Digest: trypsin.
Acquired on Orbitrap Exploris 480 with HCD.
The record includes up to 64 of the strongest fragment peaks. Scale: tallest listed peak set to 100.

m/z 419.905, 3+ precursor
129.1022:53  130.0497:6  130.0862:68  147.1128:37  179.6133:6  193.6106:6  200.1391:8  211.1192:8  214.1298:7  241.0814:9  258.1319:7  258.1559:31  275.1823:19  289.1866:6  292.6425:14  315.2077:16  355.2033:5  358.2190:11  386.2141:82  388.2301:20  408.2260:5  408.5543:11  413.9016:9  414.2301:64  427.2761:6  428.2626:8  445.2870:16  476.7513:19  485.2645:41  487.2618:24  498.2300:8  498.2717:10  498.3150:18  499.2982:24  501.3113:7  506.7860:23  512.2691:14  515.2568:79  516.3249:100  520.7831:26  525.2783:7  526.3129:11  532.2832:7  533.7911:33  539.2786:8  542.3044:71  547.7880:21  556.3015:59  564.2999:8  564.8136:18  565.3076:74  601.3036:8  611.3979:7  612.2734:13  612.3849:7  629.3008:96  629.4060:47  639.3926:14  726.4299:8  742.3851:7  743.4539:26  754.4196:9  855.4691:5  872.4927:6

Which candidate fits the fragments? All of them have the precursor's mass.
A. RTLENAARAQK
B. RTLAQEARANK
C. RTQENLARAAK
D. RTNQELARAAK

RTQENLARAAK, candidate C. Matched b and y ions per candidate: 3 for A, 3 for B, 18 for C and 12 for D.

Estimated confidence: secure
Peak identities: 129.1022: y1-18, 130.0862: y1-17, 147.1128: y1, 193.6106: b3^2, 200.1391: y2-18, 258.1319: b4^2, 258.1559: b2, 289.1866: y3, 315.2077: y6^2, 358.2190: a3, 386.2141: b3, 413.9016: parent-18^3, 414.2301: parent-17^3, 427.2761: y4-18, 428.2626: y4-17, 445.2870: y4, 476.7513: b8-17^2, 485.2645: b8^2, 487.2618: a4, 498.2300: b4-17, 499.2982: y5-17, 512.2691: b9-17^2, 515.2568: b4, 516.3249: y5, 520.7831: b9^2, 547.7880: b10-17^2, 556.3015: b10^2, 601.3036: a5, 612.2734: b5-17, 612.3849: y6-17, 629.3008: b5, 629.4060: y6, 726.4299: y7-17, 742.3851: b6, 743.4539: y7, 855.4691: y8-17, 872.4927: y8